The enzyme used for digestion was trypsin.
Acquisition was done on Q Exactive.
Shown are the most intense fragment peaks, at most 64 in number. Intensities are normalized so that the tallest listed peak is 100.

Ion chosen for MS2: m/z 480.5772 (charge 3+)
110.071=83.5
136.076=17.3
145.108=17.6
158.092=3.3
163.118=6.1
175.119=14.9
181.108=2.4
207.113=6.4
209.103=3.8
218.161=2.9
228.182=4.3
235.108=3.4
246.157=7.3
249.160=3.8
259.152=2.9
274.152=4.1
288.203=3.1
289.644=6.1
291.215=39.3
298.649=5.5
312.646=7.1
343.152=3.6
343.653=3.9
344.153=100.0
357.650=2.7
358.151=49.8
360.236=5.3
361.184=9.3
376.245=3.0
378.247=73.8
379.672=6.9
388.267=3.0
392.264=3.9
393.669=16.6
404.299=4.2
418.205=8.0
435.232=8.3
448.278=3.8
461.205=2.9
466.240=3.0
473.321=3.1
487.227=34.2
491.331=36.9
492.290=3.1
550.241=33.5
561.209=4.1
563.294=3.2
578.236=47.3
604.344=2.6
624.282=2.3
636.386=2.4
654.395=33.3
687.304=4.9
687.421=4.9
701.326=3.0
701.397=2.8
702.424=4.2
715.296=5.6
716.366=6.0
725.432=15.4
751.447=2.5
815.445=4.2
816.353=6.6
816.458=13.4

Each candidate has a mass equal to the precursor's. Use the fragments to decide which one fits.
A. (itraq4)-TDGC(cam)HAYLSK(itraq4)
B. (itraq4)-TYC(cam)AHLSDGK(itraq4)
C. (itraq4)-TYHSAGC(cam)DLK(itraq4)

Best fit: A
The b and y ion matches total 12 for A, 2 for B and 4 for C.

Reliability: 99%
Fragment matches:
- y1, 291.215
- y2, 378.247
- y3, 491.331
- y4, 654.395
- y5, 725.432
- b1, 246.157
- b2, 361.184
- b3, 418.205
- b4, 578.236
- b5, 715.296
- b5^2, 358.151
- b6^2, 393.669
- y2-H2O, 360.236
- y3-H2O, 473.321
- y4-H2O, 636.386
- a1, 218.161
- a4, 550.241
- a5, 687.304
- internal-HA-CO, 181.108
- internal-AY-CO, 207.113
- internal-HA, 209.103
- internal-AY, 235.108
- imm. H, 110.071
- imm. Y, 136.076
- whole tag, 145.108